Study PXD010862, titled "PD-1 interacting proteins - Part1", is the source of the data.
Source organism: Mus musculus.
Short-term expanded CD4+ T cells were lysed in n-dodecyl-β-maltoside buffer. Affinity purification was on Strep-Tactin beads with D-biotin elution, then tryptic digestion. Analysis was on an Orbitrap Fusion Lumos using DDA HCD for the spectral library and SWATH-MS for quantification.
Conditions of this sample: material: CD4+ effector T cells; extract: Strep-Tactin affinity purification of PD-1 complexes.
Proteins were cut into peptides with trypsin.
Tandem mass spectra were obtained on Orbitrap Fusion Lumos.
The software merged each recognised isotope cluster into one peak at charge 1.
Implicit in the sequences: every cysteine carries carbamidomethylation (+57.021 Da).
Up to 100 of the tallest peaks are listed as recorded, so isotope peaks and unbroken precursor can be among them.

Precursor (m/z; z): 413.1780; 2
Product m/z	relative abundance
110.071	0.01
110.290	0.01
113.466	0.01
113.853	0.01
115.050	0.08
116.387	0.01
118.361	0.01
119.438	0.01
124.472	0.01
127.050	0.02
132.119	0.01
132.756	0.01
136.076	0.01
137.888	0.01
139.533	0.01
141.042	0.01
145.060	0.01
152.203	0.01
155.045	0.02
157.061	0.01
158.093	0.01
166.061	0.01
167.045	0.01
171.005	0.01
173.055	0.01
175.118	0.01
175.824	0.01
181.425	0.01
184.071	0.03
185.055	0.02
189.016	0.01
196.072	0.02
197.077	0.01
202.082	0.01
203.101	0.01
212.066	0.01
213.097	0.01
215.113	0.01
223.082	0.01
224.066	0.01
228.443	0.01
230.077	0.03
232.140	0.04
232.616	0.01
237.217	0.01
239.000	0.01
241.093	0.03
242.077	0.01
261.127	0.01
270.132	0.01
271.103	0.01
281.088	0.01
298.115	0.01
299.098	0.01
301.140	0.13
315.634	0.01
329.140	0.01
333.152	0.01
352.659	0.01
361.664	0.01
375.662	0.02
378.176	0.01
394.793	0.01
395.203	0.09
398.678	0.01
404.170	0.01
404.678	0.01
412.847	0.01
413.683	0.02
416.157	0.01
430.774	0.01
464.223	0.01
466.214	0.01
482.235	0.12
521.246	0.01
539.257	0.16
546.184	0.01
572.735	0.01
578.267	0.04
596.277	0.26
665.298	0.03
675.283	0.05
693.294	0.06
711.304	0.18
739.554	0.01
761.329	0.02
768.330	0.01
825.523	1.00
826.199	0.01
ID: GGS[+27.9949]GGSYGR
Confidence: fairly high
PTMs: formylation on S3; Intensity explained: 44%; Backbone bonds with an ion: 8 of 8; From protein: Keratin, type I cytoskeletal 9 (KRT9, P35527); Location: 479-487; Protein's organism: Homo sapiens
Labelled peaks: 115.050 [b2] | 127.050 [internal-GS-H2O] | 136.076 [imm(Y)] | 145.060 [internal-GS] | 155.045 [internal-GS[+27.9949]-H2O] | 158.093 [y1-NH3] | 173.055 [internal-GS[+27.9949]] | 175.118 [y1] | 202.082 [a3] | 212.066 [b3-H2O] | 215.113 [y2-NH3] | 230.077 [b3] | 232.140 [y2] | 232.616 [y4-H2O++] | 261.127 [y5-H2O++] | 270.132 [y5++] | 375.662 [y8-H2O++] | 378.176 [y3-NH3] | 395.203 [y3] | 404.170 [prec-H2O++] | 464.223 [y4-H2O] | 482.235 [y4] | 521.246 [y5-H2O] | 539.257 [y5] | 578.267 [y6-H2O] | 596.277 [y6] | 693.294 [y7-H2O] | 711.304 [y7] | 768.330 [y8]